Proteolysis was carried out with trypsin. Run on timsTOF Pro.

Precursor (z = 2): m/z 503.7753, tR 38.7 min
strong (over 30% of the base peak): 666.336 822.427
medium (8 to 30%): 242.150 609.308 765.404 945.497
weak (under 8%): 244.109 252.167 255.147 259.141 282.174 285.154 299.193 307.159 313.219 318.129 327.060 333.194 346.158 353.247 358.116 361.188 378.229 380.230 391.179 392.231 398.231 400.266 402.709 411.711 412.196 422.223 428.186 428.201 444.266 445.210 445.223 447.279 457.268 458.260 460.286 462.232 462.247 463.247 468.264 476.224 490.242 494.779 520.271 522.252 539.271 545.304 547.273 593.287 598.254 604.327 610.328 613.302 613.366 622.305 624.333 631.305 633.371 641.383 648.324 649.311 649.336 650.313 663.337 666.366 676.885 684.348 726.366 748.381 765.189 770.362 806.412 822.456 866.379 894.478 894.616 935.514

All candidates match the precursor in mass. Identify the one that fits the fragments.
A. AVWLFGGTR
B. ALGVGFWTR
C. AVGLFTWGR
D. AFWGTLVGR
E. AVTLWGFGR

ALGVGFWTR (B). A count of matched b and y ions gives 3 for A, 10 for B, 3 for C, 2 for D and 3 for E.

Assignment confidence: 99%
Annotation: 822.427 -> y7, 666.336 -> y5, 765.404 -> y6, 609.308 -> y4, 242.150 -> b3, 445.223 -> y3-NH3, 462.247 -> y3, 935.514 -> y8, 391.179 -> int(GFW), 259.141 -> y2-NH3, 748.381 -> y6-NH3, 411.711 -> y7^2+, 648.324 -> y5-H2O, 380.230 -> b5-H2O, 468.264 -> y8^2+, 545.304 -> b6, 494.779 -> precursor-H2O^2+, 490.242 -> int(VGFW), 402.709 -> y7-H2O^2+, 649.311 -> y5-NH3, 361.188 -> int(GVGF)